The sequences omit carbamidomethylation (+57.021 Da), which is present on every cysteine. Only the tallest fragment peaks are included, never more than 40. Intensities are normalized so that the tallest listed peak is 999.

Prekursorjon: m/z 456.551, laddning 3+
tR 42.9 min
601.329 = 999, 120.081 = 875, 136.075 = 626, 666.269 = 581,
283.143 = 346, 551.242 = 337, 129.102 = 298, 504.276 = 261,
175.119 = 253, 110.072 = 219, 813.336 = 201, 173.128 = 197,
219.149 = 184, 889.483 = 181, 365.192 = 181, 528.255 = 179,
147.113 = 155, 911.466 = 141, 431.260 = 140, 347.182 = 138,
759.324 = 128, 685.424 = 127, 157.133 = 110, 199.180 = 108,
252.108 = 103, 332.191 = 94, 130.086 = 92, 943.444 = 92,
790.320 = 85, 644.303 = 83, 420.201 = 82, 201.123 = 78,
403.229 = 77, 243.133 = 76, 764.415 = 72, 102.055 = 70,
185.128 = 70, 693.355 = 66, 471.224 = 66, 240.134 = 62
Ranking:
#1 HNIYM[Oxidation]DFVGQK - near certain
Chemical formula: C61H90N16O18S
Explained intensity: 39%
Cleavages seen: 8 of 10
Source protein: Signal peptidase complex subunit 1 (A0A3Q0KBS6)
Location: 14-24
Species: Schistosoma mansoni
Identified fragments: 147.113 is y1, 332.191 is y3, 431.260 is y4, 693.355 is y6, 347.182 is y6^2, 252.108 is b2, 365.192 is b3, 528.255 is b4, 790.320 is b6, 129.102 is y1-H2O, 130.086 is y1-NH3, 110.072 is immonium H, 120.081 is immonium F, 136.075 is immonium Y
Likely interfering peptide: VFDMMNR (2+), giving 175.119 is y1, 420.201 is y3, 551.242 is y4, 666.269 is y5, 813.336 is y6

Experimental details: This one is from Schistosoma mansoni. Digestion: trypsin. Measurements were performed with Q Exactive HF as the instrument.